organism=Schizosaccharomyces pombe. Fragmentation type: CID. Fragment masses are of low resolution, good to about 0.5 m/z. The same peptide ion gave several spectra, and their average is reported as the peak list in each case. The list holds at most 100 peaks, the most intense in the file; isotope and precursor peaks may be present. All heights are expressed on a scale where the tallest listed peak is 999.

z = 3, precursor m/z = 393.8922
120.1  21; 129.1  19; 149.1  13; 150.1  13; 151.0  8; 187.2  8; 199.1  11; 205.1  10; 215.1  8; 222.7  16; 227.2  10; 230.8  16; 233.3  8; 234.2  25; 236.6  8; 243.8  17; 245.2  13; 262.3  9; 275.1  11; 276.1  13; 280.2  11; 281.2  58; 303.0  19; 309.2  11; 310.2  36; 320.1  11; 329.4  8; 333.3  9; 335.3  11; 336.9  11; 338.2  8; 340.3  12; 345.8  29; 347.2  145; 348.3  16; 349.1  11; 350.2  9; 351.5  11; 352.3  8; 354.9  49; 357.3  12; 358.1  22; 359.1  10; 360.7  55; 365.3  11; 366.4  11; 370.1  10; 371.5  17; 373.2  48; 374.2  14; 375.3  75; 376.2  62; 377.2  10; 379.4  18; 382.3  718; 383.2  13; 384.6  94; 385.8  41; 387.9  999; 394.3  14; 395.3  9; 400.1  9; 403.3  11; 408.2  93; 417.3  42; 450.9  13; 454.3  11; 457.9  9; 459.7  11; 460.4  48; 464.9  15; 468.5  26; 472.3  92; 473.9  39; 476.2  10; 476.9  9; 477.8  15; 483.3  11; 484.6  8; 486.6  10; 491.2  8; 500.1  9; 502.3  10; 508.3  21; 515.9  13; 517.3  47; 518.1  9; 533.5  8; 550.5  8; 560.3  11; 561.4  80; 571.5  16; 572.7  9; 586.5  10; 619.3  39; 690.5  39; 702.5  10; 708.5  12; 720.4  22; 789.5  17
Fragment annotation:
387.9 prec-H2O+++
347.2 y3+
408.2 b7-H2O++
472.3 b4+
561.4 y5+
281.2 y5++
360.7 b6++
354.9 y6++
373.2 b3+
460.4 y4+
417.3 b7++
619.3 b5+
473.9 b8++
690.5 y6-H2O+
310.2 b5++
345.8 y6-H2O++
234.2 y2+
720.4 b6+
120.1 F immonium
508.3 b9-H2O++
374.2 b3+ isotope
Proposed peptides: {"KDEVFTLLSK": "very strong"}
PTMs: none | Elemental formula: C54H90N12O17 | Theoretical neutral mass: 1178.6547 Da | Share of listed intensity explained: 51% | Bond coverage: 6 of 9 | Taxon: Schizosaccharomyces pombe | Residues whose order the peaks leave open: K1-E3, S9-K10